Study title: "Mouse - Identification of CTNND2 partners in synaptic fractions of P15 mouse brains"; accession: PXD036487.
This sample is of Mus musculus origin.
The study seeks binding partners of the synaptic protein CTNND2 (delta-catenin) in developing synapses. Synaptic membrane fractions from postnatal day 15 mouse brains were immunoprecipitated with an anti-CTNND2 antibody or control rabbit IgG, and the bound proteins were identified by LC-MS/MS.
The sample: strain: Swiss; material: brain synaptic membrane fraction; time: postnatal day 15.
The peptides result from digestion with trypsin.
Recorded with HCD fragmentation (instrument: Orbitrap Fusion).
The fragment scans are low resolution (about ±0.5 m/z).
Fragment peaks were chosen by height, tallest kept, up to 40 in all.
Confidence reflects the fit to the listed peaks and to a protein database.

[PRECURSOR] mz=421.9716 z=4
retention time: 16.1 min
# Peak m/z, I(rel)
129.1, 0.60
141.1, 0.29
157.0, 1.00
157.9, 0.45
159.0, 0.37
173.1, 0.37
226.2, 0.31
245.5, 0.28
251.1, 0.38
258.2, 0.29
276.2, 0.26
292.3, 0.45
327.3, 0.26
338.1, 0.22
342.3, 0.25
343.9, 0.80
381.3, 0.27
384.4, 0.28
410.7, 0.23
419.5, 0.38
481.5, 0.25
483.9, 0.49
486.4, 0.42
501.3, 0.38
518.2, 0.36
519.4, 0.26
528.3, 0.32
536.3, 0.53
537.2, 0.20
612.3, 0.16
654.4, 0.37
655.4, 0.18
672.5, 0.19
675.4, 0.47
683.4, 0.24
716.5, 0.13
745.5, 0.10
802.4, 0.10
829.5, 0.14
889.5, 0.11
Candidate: ELRHFISGDEPKEK
Certainty: high, 99%
Close rivals: nothing close
Mods: none; Elemental formula: C74H117N21O24; Calculated mass: 1683.8580 Da; Error: -0.4 ppm; Protein match: 2',3'-cyclic-nucleotide 3'-phosphodiesterase (Cnp, P16330); Species: Mus musculus; Measured neutral mass: 1683.857 Da; Residues whose order the peaks leave open: E1-H4, P11-K12, E13-K14
Ion assignments: 129.1 y1-H2O | 251.1 y4 2+ | 258.2 y2-H2O | 276.2 y2 | 342.3 b5 2+ | 381.3 b3-H2O | 501.3 y4 | 528.3 b9 2+ | 536.3 b4 | 537.2 b4 isotope | 612.3 y5-H2O | 683.4 b5 | 745.5 y6 | 802.4 y7 | 889.5 y8